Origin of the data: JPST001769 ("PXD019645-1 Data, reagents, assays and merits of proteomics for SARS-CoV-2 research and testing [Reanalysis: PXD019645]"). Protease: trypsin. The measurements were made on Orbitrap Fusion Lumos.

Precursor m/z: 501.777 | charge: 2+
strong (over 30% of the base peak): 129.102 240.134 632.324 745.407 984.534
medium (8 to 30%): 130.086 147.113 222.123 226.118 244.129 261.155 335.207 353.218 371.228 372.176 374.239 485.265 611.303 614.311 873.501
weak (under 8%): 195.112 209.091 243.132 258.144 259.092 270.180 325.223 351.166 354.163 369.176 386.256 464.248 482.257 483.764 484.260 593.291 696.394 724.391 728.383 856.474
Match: EKIEELNK (prob. 99%)
PTMs: none; Molecular formula: C43H75N11O16; Theoretical neutral mass: 1001.5393 Da; Share of listed intensity explained: 79%; Cleavages seen: 6 of 7; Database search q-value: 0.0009; Order not fixed by the main ion series: none
Fragment matches: y1-H2O+ 129.102, y1-NH3+ 130.086, y1+ 147.113, b2-H2O+ 240.134, int(IE) 243.132, y2-NH3+ 244.129, b2+ 258.144, int(EE) 259.092, y2+ 261.155, b3-H2O+ 353.218, int(IEE-H2O) 354.163, b3+ 371.228, int(IEE) 372.176, y3+ 374.239, b4-H2O+ 482.257, b5-H2O+ 611.303, y5-H2O+ 614.311, y5+ 632.324, b6-H2O+ 724.391, y6-NH3+ 728.383, y6+ 745.407, y7-NH3+ 856.474, y7+ 873.501